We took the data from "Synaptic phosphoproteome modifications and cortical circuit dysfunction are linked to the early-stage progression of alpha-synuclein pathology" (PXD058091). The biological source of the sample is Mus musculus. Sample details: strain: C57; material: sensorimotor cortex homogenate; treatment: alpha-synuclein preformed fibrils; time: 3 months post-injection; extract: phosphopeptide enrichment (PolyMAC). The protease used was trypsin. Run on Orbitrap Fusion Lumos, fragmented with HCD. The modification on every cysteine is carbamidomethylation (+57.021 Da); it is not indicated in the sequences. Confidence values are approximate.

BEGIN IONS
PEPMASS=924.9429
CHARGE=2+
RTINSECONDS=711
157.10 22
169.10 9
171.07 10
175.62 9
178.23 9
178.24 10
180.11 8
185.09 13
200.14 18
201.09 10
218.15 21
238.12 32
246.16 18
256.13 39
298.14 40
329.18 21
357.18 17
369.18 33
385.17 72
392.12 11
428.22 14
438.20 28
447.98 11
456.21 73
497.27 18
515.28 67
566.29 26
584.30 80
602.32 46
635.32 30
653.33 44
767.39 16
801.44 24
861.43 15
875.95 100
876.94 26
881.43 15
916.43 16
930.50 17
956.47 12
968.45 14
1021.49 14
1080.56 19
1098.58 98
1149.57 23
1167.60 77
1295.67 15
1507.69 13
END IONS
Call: SPAEAKS(ph)PAEAKSPAEAK
Confidence: secure, 99%
Modifications: phosphorylation on S7; Molecular formula: C75H126N21O31P; Mass error: +2.5 ppm; Intensity explained: 83%; Cleavages seen: 12 of 17; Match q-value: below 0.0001; Species: Mus musculus; Neutral mass: 1847.871 Da; Stretches of unproven order: P8-A9, A11-K12, P14-E16, A17-K18
Explained peaks:
| m/z | ion |
|---|---|
| 218.15 | y2 |
| 515.28 | y5 |
| 602.32 | y6 |
| 801.44 | y8 |
| 930.50 | y9 |
| 1098.58 | y11 |
| 881.43 | y17 2+ |
| 185.09 | b2 |
| 256.13 | b3 |
| 385.17 | b4 |
| 456.21 | b5 |
| 584.30 | b6 |
| 200.14 | y2-H2O |
| 329.18 | y3-H2O |
| 497.27 | y5-H2O |
| 1080.56 | y11-H2O |
| 1167.60 | y12-H3PO4 |
| 238.12 | b3-H2O |
| 438.20 | b5-H2O |
| 566.29 | b6-H2O |
| 653.33 | b7-H3PO4 |
| 1021.49 | b11-H3PO4 |
| 767.39 | b16-H3PO4 2+ |
| 157.10 | a2 |
| 357.18 | a4 |
| 428.22 | a5 |
| 875.95 | parent-H3PO4 2+ |
| 916.43 | parent-NH3 2+ |
| 169.10 | int. PA |
| 201.09 | int. AE |
| 298.14 | int. PAE |
| 369.18 | int. PAEA |